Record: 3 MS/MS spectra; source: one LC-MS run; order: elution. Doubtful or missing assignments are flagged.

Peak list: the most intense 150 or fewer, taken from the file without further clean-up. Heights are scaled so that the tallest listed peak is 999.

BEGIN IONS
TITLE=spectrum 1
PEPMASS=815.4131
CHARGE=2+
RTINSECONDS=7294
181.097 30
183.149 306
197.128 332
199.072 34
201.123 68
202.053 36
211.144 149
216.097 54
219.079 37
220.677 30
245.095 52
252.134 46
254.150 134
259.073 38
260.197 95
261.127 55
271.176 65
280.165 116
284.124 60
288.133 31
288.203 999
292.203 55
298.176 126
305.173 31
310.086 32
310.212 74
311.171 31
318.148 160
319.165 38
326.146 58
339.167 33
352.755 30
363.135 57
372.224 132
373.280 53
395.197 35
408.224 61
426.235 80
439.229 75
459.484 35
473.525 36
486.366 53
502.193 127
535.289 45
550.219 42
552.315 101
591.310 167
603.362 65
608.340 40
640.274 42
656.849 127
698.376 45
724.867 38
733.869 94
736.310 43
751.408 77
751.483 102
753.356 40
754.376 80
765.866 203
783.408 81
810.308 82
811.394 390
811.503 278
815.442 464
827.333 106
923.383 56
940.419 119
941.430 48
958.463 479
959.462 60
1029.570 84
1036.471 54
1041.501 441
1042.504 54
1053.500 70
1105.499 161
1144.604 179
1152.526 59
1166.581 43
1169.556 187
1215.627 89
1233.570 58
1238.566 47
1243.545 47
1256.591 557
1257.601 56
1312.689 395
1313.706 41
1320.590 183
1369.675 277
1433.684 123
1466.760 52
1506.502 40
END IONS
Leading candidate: unidentified
Several fragments fit a peptide of similar m/z: VPLSQM[+15.9949]FGYSTDLR (2+), giving b2 (197.128) | y2 (288.203) | b3 (310.212) | y5 (591.310) | y6 (754.376) | y7 (811.394) | y8 (958.463) | y9 (1105.499) | y11 (1320.590)

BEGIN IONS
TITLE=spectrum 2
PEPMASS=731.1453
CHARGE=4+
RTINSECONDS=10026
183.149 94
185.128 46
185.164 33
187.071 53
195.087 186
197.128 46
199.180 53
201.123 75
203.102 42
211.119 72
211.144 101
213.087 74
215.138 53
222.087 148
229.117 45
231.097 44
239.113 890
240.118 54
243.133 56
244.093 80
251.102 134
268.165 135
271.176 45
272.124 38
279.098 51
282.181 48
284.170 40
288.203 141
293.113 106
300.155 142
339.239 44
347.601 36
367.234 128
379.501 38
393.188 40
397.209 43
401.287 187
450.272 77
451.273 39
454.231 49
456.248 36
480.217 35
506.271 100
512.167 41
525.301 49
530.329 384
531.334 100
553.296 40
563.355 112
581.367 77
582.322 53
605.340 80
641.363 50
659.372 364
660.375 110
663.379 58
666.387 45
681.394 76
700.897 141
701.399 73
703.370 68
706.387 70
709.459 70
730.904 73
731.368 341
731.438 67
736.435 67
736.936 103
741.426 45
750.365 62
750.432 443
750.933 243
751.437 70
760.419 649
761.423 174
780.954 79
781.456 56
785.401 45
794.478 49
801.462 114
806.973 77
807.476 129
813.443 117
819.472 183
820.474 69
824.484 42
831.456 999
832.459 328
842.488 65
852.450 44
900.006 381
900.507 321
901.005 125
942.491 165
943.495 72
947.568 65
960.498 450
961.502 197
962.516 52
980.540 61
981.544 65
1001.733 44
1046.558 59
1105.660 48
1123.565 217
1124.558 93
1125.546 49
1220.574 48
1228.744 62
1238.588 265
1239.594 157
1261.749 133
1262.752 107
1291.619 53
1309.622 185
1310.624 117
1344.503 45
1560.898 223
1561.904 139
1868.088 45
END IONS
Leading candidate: not identified

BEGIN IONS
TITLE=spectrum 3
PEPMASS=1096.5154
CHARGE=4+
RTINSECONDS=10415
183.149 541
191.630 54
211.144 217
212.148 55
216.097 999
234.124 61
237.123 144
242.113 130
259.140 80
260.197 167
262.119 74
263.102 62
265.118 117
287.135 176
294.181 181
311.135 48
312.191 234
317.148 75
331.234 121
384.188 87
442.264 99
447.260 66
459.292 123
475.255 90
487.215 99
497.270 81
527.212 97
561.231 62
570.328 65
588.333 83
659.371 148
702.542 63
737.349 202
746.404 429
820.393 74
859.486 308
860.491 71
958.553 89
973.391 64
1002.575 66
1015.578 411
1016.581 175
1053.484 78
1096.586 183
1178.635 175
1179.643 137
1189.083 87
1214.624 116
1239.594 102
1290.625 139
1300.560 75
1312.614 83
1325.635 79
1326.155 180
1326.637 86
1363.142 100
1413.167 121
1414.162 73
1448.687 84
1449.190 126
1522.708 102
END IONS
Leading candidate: no peptide assigned

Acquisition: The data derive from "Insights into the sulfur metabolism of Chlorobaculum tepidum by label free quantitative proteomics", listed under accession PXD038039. Sample: Chlorobaculum tepidum TLS. Recorded for this sample: material: whole cell lysate; time: 20 hours post incubation. Protein digestion was performed with trypsin. Fragmentation by HCD.